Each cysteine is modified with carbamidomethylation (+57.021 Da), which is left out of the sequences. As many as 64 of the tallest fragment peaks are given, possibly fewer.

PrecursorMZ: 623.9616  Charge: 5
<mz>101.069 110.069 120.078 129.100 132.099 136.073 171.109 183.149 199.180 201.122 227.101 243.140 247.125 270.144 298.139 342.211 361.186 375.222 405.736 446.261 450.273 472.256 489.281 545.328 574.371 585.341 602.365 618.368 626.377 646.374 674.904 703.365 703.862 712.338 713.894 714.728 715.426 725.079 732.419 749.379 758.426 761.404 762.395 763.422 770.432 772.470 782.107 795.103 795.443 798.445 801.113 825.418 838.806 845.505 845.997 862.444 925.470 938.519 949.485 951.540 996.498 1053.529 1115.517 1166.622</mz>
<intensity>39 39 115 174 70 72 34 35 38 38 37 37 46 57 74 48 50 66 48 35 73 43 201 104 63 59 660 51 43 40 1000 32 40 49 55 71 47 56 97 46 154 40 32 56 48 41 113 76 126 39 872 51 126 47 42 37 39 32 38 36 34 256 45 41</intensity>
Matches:
#1 KNVFIIGATNRPDIIDPAILRPGRLDQL | 90%
Theoretical neutral mass: 3114.7666 Da
Mass error: +1.6 ppm
Share of listed intensity explained: 62%
Source protein: Transitional endoplasmic reticulum ATPase (VCP, P55072)
Organism: Homo sapiens
Measured neutral mass: 3114.772 Da
Residues whose order the peaks leave open: K1-V3, T9-R11, P12-D13, A18-R21, P22-L28
Peaks accounted for:
* 120.078 = F immonium
* 342.211 = b3
* 361.186 = internal-NVF
* 450.273 = y12+++
* 472.256 = b4-NH3
* 489.281 = b4
* 574.371 = a5
* 585.341 = b5-NH3
* 602.365 = b5
* 626.377 = y11++
* 674.904 = y12++
* 713.894 = b13++
* 732.419 = y13++
* 758.426 = y20+++
* 770.432 = b14++
* 772.470 = b7
* 782.107 = y21+++
* 798.445 = y7
* 801.113 = y22+++
* 838.806 = y23+++
* 845.505 = y15++
* 951.540 = y17++

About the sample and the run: Source species: Homo sapiens. Experimental condition: material: ejaculated spermatozoa. Ion dissociation was performed by HCD.